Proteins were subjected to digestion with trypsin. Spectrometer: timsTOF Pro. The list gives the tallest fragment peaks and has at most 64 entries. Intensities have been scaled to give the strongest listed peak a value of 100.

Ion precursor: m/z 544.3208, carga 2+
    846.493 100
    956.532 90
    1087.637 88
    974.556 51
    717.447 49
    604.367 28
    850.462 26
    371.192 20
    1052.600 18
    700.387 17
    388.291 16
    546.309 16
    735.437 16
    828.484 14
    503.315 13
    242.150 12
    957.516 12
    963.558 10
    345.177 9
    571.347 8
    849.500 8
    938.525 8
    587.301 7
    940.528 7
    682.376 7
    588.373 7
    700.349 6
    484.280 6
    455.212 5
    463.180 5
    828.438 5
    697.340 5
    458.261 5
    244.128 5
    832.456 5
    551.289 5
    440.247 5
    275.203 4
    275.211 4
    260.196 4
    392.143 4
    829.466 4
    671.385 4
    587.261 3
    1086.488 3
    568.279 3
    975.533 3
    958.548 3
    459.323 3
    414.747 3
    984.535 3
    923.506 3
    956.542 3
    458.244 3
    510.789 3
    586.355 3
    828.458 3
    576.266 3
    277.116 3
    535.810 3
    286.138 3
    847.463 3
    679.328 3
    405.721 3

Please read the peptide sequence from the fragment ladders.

Precursor (2+) at m/z 544.3208: neutral mass 1086.627 Da.

The y series is read from the C-terminus and starts from water plus a proton (19.018):
y2 260.196: +241.178 = a gap that could be K + L/I
y3 388.291: +128.095 = K
y4 503.315: +115.024 = D
y5 604.367: +101.052 = T
y6 717.447: +113.080 = L/I
y7 846.493: +129.046 = E
y8 974.556: +128.063 = Q
MH+ minus the last y ion: 113.08 = L/I

Series: b; read from: N-terminus; start: a proton (1.007):
b2 242.150: +241.143 = a gap that could be L/I + Q
b3 371.192: +129.042 = E
b4 484.280: +113.088 = L/I
b6 700.349: +216.069 = a gap that could be D + T, or E + S
b7 828.438: +128.089 = K
MH+ - H2O - last b ion: 241.19 = a gap that could be K + L/I

From these steps alone: LQELTDK(241.178 Da). Each L may be isoleucine.

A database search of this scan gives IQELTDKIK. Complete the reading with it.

Gap 241.178 -> IK (241.179)
Total: 1086.628 Da calculated, 1086.627 Da from the precursor.

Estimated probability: 99%
Annotation:
242.150 b2
244.128 int. DK
260.196 y2
345.177 int. TDK
371.192 b3
388.291 y3
405.721 b7-H2O^2+
414.747 y7-H2O^2+
458.261 int. LTDK
484.280 b4
503.315 y4
535.810 precursor-NH3^2+
586.355 y5-H2O
604.367 y5
700.349 b6
717.447 y6
828.438 b7
828.484 y7-H2O
829.466 y7-NH3
846.493 y7
923.506 b8-H2O
956.542 y8-H2O
957.516 y8-NH3
974.556 y8
1087.637 precursor